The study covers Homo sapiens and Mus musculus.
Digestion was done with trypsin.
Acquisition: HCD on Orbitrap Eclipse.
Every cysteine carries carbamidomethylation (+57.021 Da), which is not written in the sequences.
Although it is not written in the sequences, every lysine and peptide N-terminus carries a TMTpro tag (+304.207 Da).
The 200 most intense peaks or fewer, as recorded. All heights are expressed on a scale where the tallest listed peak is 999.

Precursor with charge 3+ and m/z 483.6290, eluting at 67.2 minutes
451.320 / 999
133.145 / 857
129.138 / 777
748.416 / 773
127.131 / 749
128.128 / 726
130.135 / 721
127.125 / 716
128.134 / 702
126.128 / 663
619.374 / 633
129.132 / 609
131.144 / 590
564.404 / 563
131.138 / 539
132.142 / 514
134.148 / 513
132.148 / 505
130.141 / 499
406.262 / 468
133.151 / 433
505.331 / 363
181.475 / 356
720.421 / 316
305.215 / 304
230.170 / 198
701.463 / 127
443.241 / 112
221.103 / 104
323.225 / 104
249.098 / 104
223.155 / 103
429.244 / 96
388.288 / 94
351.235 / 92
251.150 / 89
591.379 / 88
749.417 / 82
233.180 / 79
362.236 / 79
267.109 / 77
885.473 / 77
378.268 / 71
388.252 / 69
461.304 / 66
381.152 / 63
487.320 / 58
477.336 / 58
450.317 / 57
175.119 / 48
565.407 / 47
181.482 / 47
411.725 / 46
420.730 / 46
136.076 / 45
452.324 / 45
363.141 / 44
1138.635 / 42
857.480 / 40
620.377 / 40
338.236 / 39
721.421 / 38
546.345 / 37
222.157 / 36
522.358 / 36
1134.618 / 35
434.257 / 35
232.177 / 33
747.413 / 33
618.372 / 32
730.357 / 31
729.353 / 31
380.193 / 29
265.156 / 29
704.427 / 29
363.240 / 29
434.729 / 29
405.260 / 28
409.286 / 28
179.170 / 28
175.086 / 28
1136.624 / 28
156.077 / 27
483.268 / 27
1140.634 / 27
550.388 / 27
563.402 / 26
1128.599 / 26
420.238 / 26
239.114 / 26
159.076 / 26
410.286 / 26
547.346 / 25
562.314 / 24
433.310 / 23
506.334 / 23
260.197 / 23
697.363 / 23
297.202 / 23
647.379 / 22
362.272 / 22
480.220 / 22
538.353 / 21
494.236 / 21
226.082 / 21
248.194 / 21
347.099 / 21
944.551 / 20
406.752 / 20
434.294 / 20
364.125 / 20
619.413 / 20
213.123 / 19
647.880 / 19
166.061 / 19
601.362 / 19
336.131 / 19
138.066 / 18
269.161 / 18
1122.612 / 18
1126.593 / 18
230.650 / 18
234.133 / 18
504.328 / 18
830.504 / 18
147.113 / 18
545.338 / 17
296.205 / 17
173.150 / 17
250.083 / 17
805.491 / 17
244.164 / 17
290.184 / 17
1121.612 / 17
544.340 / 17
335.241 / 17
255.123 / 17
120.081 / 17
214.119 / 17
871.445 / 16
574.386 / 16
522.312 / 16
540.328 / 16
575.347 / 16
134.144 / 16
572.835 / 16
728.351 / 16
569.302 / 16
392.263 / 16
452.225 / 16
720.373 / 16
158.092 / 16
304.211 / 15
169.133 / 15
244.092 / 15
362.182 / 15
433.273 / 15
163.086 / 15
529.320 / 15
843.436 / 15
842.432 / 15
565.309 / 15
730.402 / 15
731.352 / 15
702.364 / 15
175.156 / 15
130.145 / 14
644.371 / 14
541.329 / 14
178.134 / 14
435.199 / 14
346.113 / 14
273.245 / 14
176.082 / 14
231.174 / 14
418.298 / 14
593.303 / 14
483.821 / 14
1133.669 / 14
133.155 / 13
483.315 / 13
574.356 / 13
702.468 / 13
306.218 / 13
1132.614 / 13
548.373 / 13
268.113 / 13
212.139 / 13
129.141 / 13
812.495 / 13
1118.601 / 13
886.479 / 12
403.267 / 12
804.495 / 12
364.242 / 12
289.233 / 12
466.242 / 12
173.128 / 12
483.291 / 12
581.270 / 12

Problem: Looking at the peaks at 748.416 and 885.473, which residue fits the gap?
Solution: The match is histidine (H): gap 137.057, residue mass 137.059.

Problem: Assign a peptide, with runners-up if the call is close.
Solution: {"TVNEHLK": "very high, 99%"}

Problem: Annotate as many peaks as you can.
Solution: 451.32 is y1, 564.40 is y2, 701.46 is y3, 351.24 is y3^2, 830.50 is y4, 944.55 is y5, 522.31 is y6^2, 406.26 is b1, 505.33 is b2, 619.37 is b3, 748.42 is b4, 885.47 is b5, 443.24 is b5^2, 433.31 is y1-H2O, 434.29 is y1-NH3, 812.50 is y4-H2O, 406.75 is y4-H2O^2, 487.32 is b2-H2O, 601.36 is b3-H2O, 730.40 is b4-H2O, 434.73 is b5-NH3^2, 378.27 is a1, 477.34 is a2, 591.38 is a3, 720.42 is a4, 857.48 is a5, 214.12 is int VN, 223.16 is int HL-CO, 226.08 is int NE-H2O, 239.11 is int EH-CO, 244.09 is int NE, 249.10 is int EH-H2O, 251.15 is int HL, 267.11 is int EH, 362.18 is int EHL-H2O, 363.14 is int NEH-H2O, 380.19 is int EHL, 381.15 is int NEH, 480.22 is int VNEH, 494.24 is int NEHL, 305.22 is tag ion, 126.13 is reporter ion, 127.13 is reporter ion, 127.13 is reporter ion, 128.13 is reporter ion, 128.13 is reporter ion, 129.13 is reporter ion, 129.14 is reporter ion, 129.14 is reporter ion, 130.14 is reporter ion, 130.14 is reporter ion, 130.15 is reporter ion, 131.14 is reporter ion, 131.14 is reporter ion, 132.14 is reporter ion, 132.15 is reporter ion, 133.15 is reporter ion, 133.15 is reporter ion, 133.16 is reporter ion, 134.14 is reporter ion, 134.15 is reporter ion, 268.11 is int EH+i, 306.22 is tag ion+i, 452.32 is y1+i, 506.33 is b2+i, 565.41 is y2+i, 620.38 is b3+i, 702.47 is y3+i, 721.42 is a4+i, 749.42 is b4+i, 886.48 is b5+i

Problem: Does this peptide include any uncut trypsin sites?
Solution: No.

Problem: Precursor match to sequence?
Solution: Calculated m/z 483.6287 implies an error of +0.5 ppm.